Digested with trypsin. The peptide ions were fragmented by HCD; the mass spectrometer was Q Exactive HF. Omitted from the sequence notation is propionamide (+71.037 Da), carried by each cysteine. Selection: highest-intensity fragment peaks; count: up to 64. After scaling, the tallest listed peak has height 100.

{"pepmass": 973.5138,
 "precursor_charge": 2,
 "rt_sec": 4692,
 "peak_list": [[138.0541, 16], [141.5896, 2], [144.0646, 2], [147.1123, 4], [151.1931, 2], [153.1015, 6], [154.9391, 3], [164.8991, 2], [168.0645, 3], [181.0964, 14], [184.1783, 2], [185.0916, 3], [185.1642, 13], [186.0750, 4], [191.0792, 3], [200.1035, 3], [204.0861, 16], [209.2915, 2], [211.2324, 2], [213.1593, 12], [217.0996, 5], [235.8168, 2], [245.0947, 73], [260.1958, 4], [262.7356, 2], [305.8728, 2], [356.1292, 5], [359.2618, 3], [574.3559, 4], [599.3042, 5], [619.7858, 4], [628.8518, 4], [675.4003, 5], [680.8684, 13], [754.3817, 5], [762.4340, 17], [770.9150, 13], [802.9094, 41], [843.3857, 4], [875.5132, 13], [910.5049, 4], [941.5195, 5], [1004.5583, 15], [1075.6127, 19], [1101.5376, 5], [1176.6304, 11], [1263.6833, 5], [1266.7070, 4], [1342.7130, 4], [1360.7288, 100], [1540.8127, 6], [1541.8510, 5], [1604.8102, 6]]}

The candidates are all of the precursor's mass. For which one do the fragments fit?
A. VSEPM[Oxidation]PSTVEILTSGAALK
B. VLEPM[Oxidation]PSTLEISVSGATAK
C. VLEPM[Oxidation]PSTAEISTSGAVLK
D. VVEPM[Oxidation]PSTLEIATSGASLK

Option: C; peptide: VLEPM[Oxidation]PSTAEISTSGAVLK.

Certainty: 99%
Peak identities: 147.1123 [y1], 260.1958 [y2], 359.2618 [y3], 574.3559 [y6], 675.4003 [y7], 762.4340 [y8], 875.5132 [y9], 1004.5583 [y10], 1176.6304 [y12], 1263.6833 [y13], 1360.7288 [y14], 680.8684 [y14^2], 754.3817 [y15^2], 1604.8102 [y16], 802.9094 [y16^2], 213.1593 [b2], 1342.7130 [y14-H2O], 1540.8127 [y16-CH4SO], 770.9150 [y16-CH4SO^2], 185.1642 [a2], 185.0916 [int(PS)], 217.0996 [int(PM[Oxidation]-CO)], 245.0947 [int(PM[Oxidation])], 599.3042 [int(PSTAEI)]